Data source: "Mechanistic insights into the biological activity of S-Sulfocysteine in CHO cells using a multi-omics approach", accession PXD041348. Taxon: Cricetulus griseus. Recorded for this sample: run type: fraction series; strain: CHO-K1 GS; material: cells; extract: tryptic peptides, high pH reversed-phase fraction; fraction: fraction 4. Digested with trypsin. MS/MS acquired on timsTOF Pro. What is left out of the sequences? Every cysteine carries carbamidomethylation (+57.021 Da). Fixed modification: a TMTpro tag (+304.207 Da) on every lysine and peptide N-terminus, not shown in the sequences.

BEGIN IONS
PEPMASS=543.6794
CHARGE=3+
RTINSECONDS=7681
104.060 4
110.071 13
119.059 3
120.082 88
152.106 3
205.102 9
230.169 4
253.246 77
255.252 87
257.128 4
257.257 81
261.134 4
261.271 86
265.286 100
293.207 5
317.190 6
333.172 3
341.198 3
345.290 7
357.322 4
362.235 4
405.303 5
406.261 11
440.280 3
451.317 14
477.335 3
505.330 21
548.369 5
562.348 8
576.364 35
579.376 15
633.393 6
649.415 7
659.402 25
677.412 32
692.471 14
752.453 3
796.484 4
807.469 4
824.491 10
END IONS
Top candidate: TVATFILQK - near certain
Modified residues: only the fixed ones
Precursor mass error: +0.3 ppm
Cleavages seen: 8 of 8
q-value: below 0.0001
Taxon: Cricetulus griseus
Explained peaks: immonium F = 120.082 | b1 = 406.261 | y1 = 451.317 | a2 = 477.335 | b2 = 505.330 | a3 = 548.369 | y2-NH3 = 562.348 | b3 = 576.364 | y2 = 579.376 | a4 = 649.415 | b4-H2O = 659.402 | b4 = 677.412 | y3 = 692.471 | a5 = 796.484 | b5 = 824.491